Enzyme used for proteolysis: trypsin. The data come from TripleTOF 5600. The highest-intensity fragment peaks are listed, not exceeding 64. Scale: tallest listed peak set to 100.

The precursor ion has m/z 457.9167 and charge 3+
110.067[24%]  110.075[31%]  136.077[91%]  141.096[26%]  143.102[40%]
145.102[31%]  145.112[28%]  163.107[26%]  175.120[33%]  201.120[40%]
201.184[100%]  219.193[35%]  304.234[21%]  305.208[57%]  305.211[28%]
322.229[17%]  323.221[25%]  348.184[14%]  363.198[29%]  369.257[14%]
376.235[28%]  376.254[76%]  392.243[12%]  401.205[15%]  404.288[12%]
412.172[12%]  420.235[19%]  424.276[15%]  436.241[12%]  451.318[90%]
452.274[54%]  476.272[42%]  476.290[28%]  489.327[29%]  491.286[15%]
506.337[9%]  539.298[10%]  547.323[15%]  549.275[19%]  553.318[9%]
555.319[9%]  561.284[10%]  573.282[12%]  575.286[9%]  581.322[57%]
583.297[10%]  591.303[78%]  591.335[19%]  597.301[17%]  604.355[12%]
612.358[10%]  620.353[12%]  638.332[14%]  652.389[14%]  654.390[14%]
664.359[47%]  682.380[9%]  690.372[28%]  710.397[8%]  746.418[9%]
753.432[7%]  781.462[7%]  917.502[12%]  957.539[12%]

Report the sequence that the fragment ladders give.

From precursor m/z 457.9167 and charge 3+, the neutral mass comes to 1370.728 Da.

The y-ion series, read from the C-terminus, with a start of 19.018 (water plus a proton):
y1 175.120: +156.102 = R
y3 363.198: +188.078 = a gap (could be G + M, or S + T, in either order)
y4 476.290: +113.092 = L/I
y5 591.303: +115.013 = D
y6 690.372: +99.069 = V
Subtracting the last y ion from MH+: 681.36 = residues left unassigned

Here is the b series, read from the N-terminus and starting from a proton (1.007):
b1 452.274: +451.267 = F with the terminal +304.21
b2 581.322: +129.048 = E
b3 682.380: +101.058 = T
b4 781.462: +99.082 = V

Reading, N- to C-terminus: (+304.21)-FETVDL{188.078}R (unresolved stretches are given as masses). Read L as L or I.

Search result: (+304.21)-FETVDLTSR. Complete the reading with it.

- TS: calculated 188.080, observed 188.078
Calculated mass 1370.735 Da; observed 1370.728 Da.

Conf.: very strong
Identified fragments: y1 (175.120) | tag ion (305.211) | y3 (363.198) | a1 (424.276) | b1 (452.274) | y4 (476.290) | a2 (553.318) | y5-H2O (573.282) | b2 (581.322) | y5 (591.303) | a3 (654.390) | b3-H2O (664.359) | b3 (682.380) | y6 (690.372) | b4 (781.462)